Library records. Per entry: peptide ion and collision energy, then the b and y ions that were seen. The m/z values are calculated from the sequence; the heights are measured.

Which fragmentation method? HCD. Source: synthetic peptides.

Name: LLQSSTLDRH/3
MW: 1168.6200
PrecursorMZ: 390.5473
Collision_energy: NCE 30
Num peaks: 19
156.0768 39 y1
156.5926 2 y2^2+
214.1060 1 y3^2+
227.1754 21 b2
270.6481 11 y4^2+
312.1779 47 y2
321.1719 18 y5^2+
355.2340 3 b3
364.6879 16 y6^2+
408.2039 20 y7^2+
427.2048 77 y3
442.2660 2 b4
472.2332 11 y8^2+
528.7753 8 y9^2+
540.2889 68 y4
641.3365 44 y5
728.3686 64 y6
815.4006 100 y7
943.4592 4 y8

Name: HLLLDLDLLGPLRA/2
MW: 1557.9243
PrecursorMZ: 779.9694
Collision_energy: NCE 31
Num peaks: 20
251.1503 100 b2
364.2343 25 b3
456.2929 6 y4
477.3184 12 b4
513.3143 18 y5
592.3453 10 b5
626.3984 8 y6
705.4294 4 b6
735.4456 5 b13^2+
739.4825 20 y7
820.4564 8 b7
854.5094 11 y8
933.5404 5 b8
967.5935 17 y9
1046.6245 6 b9
1082.6205 23 y10
1103.6459 2 b10
1195.7045 31 y11
1308.7886 67 y12
1421.8727 13 y13

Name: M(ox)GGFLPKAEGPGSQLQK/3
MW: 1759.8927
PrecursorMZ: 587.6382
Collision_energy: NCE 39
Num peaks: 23
147.1128 100 y1
205.0641 96 b2
262.0856 51 b3
275.1714 32 y2
379.2138 28 y7^2+
388.2554 42 y3
407.7245 9 y8^2+
409.1540 30 b4
516.3140 8 y4
571.8118 23 y11^2+
603.3461 20 y5
620.3383 61 y12^2+
623.3002 6 b13^2+
660.3675 52 y6
676.8802 9 y13^2+
757.4203 58 y7
778.9252 5 y15^2+
814.4418 93 y8
818.4229 10 b8
943.4843 29 y9
1014.5214 65 y10
1142.6165 19 y11
1239.6692 25 y12

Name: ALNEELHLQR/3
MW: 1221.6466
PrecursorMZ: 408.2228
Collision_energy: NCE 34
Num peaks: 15
175.1190 36 y1
185.1284 17 b2
277.1639 53 y4^2+
303.1775 37 y2
333.7059 16 y5^2+
398.2272 4 y6^2+
416.2616 81 y3
462.7485 6 y7^2+
519.7700 12 y8^2+
553.3205 100 y4
576.3120 2 y9^2+
666.4045 56 y5
795.4471 46 y6
924.4897 12 y7
1038.5327 2 y8

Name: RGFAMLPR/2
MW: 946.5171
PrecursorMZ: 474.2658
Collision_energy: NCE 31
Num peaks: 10
175.1190 78 y1
272.1717 21 y2
432.2354 18 b4
516.2963 11 y4
563.2759 58 b5
587.3334 26 y5
676.3599 100 b6
734.4018 29 y6
773.4127 11 b7
791.4233 92 y7

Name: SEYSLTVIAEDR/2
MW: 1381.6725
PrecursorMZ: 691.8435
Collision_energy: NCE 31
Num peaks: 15
175.1190 16 y1
217.0819 51 b2
290.1459 14 y2
380.1452 13 b3
419.1885 8 y3
467.1772 8 b4
490.2256 31 y4
580.2613 2 b5
603.3097 57 y5
681.3090 2 b6
702.3781 41 y6
803.4258 100 y7
916.5098 35 y8
1003.5419 56 y9
1166.6052 35 y10

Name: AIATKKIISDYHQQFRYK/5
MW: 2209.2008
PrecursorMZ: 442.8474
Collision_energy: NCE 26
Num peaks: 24
147.1128 32 y1
185.1284 63 b2
336.1788 11 y7^3+
390.5332 95 y8^3+
435.2350 32 y6^2+
457.8862 16 y10^3+
466.2773 5 y3
495.5809 16 y11^3+
503.7645 42 y7^2+
521.3188 21 b10^2+
533.2756 11 y12^3+
575.9739 16 y13^3+
585.2961 53 y8^2+
613.3456 16 y4
618.6722 37 y14^3+
642.8096 21 y9^2+
652.3548 37 y15^3+
676.0338 32 y16^3+
686.3256 100 y10^2+
741.4042 16 y5
742.8677 26 y11^2+
799.4097 16 y12^2+
863.4572 11 y13^2+
869.4628 11 y6